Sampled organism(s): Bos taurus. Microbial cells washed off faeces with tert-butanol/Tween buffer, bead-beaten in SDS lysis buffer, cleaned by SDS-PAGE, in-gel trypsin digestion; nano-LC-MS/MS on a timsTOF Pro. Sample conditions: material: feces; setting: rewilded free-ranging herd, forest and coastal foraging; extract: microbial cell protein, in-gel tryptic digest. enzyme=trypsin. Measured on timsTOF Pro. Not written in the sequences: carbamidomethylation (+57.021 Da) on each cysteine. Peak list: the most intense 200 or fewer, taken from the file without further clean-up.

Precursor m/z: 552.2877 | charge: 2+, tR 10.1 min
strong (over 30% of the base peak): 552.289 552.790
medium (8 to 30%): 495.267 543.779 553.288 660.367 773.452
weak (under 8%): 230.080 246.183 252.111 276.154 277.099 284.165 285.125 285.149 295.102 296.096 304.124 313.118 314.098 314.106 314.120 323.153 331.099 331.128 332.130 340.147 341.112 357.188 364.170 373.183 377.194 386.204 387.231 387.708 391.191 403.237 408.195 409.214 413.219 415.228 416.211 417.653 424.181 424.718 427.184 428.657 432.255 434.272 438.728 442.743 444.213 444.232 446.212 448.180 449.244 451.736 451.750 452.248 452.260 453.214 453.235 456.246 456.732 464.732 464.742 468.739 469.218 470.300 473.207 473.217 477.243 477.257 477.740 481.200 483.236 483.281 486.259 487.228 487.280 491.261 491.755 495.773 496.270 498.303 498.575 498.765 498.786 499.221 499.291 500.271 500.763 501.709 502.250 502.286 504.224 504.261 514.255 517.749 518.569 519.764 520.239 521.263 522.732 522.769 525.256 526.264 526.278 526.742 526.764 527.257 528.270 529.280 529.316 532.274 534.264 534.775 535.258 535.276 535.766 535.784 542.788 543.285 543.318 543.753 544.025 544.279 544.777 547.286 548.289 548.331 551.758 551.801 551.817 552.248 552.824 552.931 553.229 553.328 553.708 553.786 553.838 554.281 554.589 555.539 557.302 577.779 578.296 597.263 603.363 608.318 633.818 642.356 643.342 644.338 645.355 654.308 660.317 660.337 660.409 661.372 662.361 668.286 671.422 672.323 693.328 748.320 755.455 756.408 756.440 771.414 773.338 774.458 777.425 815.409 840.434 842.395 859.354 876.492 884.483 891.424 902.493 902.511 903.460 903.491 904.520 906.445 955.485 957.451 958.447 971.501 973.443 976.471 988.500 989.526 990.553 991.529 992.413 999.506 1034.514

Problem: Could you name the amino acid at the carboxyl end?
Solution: Lysine, symbol K.

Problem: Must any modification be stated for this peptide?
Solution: No, nothing to report.

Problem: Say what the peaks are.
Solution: 276.154 [y2 +EK], 432.255 [y3 +R], 547.286 [y4 +D], 660.367 [y5 +L], 773.452 [y6 +L], 387.231 [y6^2], 902.493 [y7 +E], 451.750 [y7^2], 989.526 [y8 +S], 495.267 [y8^2], 331.128 [b3 +NSE], 444.213 [b4 +L], 557.302 [b5 +L], 672.323 [b6 +D], 957.451 [b8 +RE], 415.228 [y3-NH3], 529.280 [y4-H2O], 642.356 [y5-H2O], 643.342 [y5-NH3], 755.455 [y6-H2O], 756.440 [y6-NH3], 884.483 [y7-H2O], 442.743 [y7-H2O^2], 971.501 [y8-H2O], 486.259 [y8-H2O^2], 313.118 [b3-H2O], 314.098 [b3-NH3], 427.184 [b4-NH3], 654.308 [b6-H2O], 416.211 [a4], 543.285 [parent-H2O^2], 543.779 [parent-NH3^2], 552.289 [parent^2], 498.303 [internal LLDR], 332.130 [b3 isotope], 452.248 [y7^2 isotope], 495.773 [y8^2 isotope], 496.270 [y8^2 2nd isotope], 544.279 [parent-NH3^2 isotope], 544.777 [parent-NH3^2 2nd isotope], 548.289 [y4 isotope], 552.790 [parent^2 isotope], 661.372 [y5 isotope], 774.458 [y6 isotope], 903.491 [y7 isotope], 958.447 [b8 isotope]

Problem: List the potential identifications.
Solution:
1. NSELLDREK - almost certain, 99%

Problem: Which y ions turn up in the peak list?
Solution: y2, y3, y4, y5, y6, y7 and y8.